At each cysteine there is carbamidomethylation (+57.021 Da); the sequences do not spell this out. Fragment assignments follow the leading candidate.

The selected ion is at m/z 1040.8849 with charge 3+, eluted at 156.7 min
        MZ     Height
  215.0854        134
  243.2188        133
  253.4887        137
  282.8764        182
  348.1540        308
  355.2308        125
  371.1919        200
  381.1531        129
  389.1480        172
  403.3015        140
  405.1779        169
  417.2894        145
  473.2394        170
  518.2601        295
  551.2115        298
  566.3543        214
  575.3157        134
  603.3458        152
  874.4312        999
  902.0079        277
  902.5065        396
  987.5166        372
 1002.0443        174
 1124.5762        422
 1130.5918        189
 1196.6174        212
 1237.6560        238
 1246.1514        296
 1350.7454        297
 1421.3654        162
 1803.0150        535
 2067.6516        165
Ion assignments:
874.43: y7
1803.02: y15
1124.58: y9
902.51: y15²⁺ M+1
987.52: y8
348.15: int(AEF)
551.21: y4
1350.75: y11
518.26: b5
902.01: y15²⁺
1237.66: y10
566.35: int(PLEII)
371.19: b4
1130.59: y20²⁺
1002.04: y17²⁺
389.15: int(MAAD)
Top hit: GIAEFIVMAADAEPLEIILHLPLLCEDK
Estimated probability: 0.90
Other candidates: none close
Chemical formula: C142H230N32O42S2
Mass error: +1.3 ppm
Share of listed intensity explained: 68%
Backbone bonds with an ion: 11 of 27
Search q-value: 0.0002
Order not shown by the fragments: G1-E4, I6-M8, A9-D11, A12-E13, P14-I17, P22-L24, C25-K28

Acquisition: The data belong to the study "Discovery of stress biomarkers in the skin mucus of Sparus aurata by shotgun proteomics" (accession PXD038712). Sample origin: Sparus aurata. The digest was prepared with trypsin. Instrument for these spectra: Q Exactive.